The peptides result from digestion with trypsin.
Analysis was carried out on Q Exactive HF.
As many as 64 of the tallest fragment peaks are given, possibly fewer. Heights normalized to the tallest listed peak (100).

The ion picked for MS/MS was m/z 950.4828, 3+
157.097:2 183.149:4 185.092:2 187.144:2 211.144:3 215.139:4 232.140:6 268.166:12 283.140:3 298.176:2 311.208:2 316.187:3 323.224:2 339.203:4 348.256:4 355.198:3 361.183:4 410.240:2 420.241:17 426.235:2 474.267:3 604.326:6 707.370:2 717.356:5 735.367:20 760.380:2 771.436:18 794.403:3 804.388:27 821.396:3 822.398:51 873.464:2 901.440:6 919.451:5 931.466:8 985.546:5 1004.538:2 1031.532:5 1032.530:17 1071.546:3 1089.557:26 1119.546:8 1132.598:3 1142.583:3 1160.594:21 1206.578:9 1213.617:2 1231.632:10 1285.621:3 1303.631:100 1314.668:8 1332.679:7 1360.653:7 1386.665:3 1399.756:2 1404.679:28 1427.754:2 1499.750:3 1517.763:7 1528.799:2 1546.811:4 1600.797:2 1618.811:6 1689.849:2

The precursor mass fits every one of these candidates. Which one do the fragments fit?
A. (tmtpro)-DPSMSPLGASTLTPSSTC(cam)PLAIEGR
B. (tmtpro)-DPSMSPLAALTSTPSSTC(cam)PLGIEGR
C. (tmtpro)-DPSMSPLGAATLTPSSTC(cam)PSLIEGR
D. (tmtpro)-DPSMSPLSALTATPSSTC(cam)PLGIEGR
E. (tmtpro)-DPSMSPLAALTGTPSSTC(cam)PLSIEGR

Chosen: C ((tmtpro)-DPSMSPLGAATLTPSSTC(cam)PSLIEGR). Count the b and y ions that match: 12 for A, 11 for B, 23 for C, 12 for D and 16 for E.

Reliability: secure, 99%
Peaks accounted for: 157.10 [int. PS-CO], 183.15 [int. PL-CO], 185.09 [int. PS], 187.14 [int. TL-CO], 211.14 [int. PL], 215.14 [int. TL], 232.14 [y(2)], 268.17 [int. PLG], 298.18 [int. SPL], 316.19 [int. TLT], 339.20 [int. PLGA], 355.20 [int. SPLG], 361.18 [y(3)], 410.24 [int. PLGAA], 420.24 [b(1)], 474.27 [y(4)], 604.33 [b(3)], 707.37 [a(4)], 717.36 [b(4)-H2O], 735.37 [b(4)], 771.44 [y(7)], 794.40 [a(5)], 804.39 [b(5)-H2O], 822.40 [b(5)], 901.44 [b(6)-H2O], 919.45 [b(6)], 931.47 [y(8)], 1004.54 [a(7)], 1032.53 [b(7)], 1071.55 [b(8)-H2O], 1089.56 [b(8)], 1119.55 [y(10)], 1132.60 [a(9)], 1142.58 [b(9)-H2O], 1160.59 [b(9)], 1206.58 [y(11)], 1213.62 [b(10)-H2O], 1231.63 [b(10)], 1285.62 [y(12)-H2O], 1303.63 [y(12)], 1314.67 [b(11)-H2O], 1332.68 [b(11)], 1386.67 [y(13)-H2O], 1404.68 [y(13)], 1427.75 [b(12)-H2O], 1499.75 [y(14)-H2O], 1517.76 [y(14)], 1528.80 [b(13)-H2O], 1546.81 [b(13)], 1600.80 [y(15)-H2O], 1618.81 [y(15)], 1689.85 [y(16)]